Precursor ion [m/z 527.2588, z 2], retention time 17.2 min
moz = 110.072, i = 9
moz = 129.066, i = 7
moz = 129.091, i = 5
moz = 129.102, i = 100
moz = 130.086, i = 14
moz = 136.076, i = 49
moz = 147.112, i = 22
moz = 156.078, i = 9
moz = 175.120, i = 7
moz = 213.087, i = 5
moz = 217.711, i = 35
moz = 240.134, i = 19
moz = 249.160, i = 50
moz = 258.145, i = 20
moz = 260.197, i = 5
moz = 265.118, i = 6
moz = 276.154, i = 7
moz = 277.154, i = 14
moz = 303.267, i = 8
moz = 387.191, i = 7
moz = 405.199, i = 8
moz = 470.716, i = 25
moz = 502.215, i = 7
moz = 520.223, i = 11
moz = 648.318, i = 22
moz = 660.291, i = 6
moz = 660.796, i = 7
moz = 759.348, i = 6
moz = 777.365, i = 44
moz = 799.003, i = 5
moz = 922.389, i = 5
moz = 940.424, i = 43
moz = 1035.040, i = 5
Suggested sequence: IYEKDEEK
How sure: very high
Alternative assignments: none in contention
Mods: none
Precursor error: +0.4 ppm
Explained intensity: 75%
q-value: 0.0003
Organism: Homo sapiens
Residues the ladder does not order: none
Explained peaks: 129.102 (y1-H2O) | 130.086 (y1-NH3) | 136.076 (Y immonium) | 147.112 (y1) | 249.160 (a2) | 258.145 (y2-H2O) | 276.154 (y2) | 277.154 (b2) | 405.199 (y3) | 470.716 (y7(2+)) | 502.215 (y4-H2O) | 520.223 (y4) | 648.318 (y5) | 759.348 (y6-H2O) | 777.365 (y6) | 940.424 (y7)

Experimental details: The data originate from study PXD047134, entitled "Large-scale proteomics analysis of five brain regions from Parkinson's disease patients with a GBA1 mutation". The sample derives from Homo sapiens. Sample details: material: brain tissue; clinical group: control. Digest: trypsin. MS instrument: Q Exactive HF | fragmentation: HCD.